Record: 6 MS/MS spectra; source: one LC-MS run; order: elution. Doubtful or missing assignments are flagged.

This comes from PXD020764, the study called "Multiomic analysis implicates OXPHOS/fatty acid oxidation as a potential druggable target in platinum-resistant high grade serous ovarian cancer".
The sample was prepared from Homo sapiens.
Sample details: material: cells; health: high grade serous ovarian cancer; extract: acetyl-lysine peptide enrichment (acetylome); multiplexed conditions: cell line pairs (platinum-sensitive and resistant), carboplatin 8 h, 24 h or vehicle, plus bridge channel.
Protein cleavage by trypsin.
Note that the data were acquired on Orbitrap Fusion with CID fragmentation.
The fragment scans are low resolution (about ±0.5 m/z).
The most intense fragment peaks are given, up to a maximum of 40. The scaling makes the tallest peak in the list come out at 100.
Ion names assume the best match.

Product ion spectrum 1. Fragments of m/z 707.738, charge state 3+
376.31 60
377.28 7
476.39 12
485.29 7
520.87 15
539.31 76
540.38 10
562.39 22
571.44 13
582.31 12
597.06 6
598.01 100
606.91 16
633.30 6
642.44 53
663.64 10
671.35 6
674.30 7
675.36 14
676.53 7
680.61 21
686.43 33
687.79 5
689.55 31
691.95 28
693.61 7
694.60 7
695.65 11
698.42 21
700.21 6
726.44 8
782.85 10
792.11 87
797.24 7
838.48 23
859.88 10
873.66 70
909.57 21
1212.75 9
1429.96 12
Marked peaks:
376.31 y1+
539.31 y2+
838.48 y4+
909.57 y5+
726.44 b5+
797.24 b6+
485.29 b8++
520.87 b9++
571.44 b10++
1212.75 b11+
606.91 b11++
642.44 b12++
792.11 b14++
873.66 b15++
689.55 y11-H2O++
476.39 b8-H2O++
562.39 b10-H2O++
633.30 b12-H2O++
598.01 y15+++ or b11-H2O++
698.42 y11++ or a5+
377.28 y1+ isotope
540.38 y2+ isotope
Proposed peptide: (tmt)-TQPAVATAATAAEK(ac)YK(tmt)
Estimated confidence: 90%
Other candidates: none

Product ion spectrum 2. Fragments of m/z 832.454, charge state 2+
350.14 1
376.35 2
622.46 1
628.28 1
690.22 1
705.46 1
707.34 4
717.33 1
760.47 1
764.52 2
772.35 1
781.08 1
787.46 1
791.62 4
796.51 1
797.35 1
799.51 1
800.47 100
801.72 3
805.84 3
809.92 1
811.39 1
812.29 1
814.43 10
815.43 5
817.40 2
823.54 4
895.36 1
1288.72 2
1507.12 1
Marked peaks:
376.35 y1+
622.46 y3+
764.52 b4+
1288.72 b8+
823.54 precursor-H2O++
Proposed peptide: (tmt)-SNYK(ac)MM(ox)FVK(tmt)
Estimated confidence: 80%
Other candidates: (tmt)-SNYK(ac)M(ox)MFVK(tmt), probability 5%
The site of the modification is ambiguous.

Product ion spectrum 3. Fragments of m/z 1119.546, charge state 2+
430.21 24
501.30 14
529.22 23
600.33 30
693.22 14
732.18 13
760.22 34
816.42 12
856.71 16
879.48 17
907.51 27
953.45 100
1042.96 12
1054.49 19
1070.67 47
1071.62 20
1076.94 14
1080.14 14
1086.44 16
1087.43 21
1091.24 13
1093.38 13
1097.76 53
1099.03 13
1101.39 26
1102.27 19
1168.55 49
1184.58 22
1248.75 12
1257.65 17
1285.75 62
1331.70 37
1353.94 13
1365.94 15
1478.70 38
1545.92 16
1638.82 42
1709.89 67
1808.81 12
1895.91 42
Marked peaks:
693.22 y6+
856.71 y7+
953.45 y8+
1054.49 y9+
1168.55 y11+
1331.70 y12+
1478.70 y13+
1638.82 y14+
1709.89 y15+
1808.81 y16+
1895.91 y17+
430.21 b2+
529.22 b3+
600.33 b4+
760.22 b5+
907.51 b6+
1070.67 b7+
1184.58 b9+
1285.75 b10+
1545.92 b12+
501.30 a3+
879.48 a6+
1257.65 a10+
1071.62 b7+ isotope
Proposed peptide: (tmt)-LSVAC(cam)FYGGTPYGGQFER
Estimated confidence: 99%
Other candidates: none

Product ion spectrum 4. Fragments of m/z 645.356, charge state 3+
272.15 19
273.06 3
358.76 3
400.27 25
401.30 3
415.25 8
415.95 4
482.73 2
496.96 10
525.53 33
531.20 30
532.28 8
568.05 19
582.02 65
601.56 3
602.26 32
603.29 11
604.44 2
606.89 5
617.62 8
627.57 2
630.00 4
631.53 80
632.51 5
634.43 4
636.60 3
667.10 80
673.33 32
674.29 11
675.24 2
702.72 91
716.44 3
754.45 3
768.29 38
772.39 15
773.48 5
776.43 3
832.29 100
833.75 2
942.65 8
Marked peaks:
272.15 y2+
400.27 y3+
531.20 y4+
602.26 y5+
673.33 y6+
772.39 y7+
942.65 y9+
716.44 b4+
358.76 b4++
415.25 b5++
496.96 b6++
525.53 b7++
582.02 b8++
631.53 b9++
667.10 b10++
702.72 b11++
768.29 b12++
832.29 b13++
401.30 y3+ isotope
532.28 y4+ isotope
603.29 y5+ isotope
674.29 y6+ isotope
773.48 y7+ isotope
Proposed peptide: (tmt)-SHYVLYGLVAAMQPR
Estimated confidence: 99%
Other candidates: none

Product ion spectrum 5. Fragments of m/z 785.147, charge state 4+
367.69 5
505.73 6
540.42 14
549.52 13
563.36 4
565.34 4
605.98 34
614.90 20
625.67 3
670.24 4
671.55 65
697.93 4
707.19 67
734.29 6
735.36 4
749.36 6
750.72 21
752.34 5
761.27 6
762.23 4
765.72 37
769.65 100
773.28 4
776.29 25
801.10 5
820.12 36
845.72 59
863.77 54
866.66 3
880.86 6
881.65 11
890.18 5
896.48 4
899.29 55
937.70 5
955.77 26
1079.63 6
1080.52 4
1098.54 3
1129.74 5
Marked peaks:
769.65 y10++
820.12 y11++
863.77 y12++
899.29 y13++
955.77 y14++
563.36 b3+
749.36 b4+
896.48 b5+
549.52 b8++
614.90 b9++
671.55 b10++
707.19 b11++
750.72 b12++
801.10 b13++
1079.63 b8-H2O+
697.93 b11-H2O++
1080.52 b8-H2O+ isotope
Proposed peptide: (tmt)-YAVWFGGSMLASTPEFYQVC(cam)HTK(tmt)
Estimated confidence: 90%
Other candidates: none

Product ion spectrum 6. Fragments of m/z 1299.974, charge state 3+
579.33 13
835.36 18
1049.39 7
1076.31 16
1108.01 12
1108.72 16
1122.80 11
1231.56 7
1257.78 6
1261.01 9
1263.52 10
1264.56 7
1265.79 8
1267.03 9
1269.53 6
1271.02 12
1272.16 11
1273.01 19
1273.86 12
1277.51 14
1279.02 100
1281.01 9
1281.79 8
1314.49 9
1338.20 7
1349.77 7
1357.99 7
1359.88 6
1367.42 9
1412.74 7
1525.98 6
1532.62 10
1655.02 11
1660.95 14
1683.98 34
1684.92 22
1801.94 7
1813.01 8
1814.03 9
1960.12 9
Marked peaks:
1683.98 y12+
1813.01 y13+
1960.12 y14+
1049.39 y15++
1122.80 y16++
1532.62 y23++
579.33 b3+
835.36 b6+
1412.74 b11+
1525.98 b12+
1801.94 b14+
1108.01 b17++
1359.88 b21++
1357.99 y20-H2O++
1655.02 b26++ or b13+
1684.92 y12+ isotope
1814.03 y13+ isotope
Proposed peptide: (tmt)-FSDAGQPM(ox)SFVLEFHFEPNEYFTNEVLTK(tmt)
Estimated confidence: 90%
Other candidates: none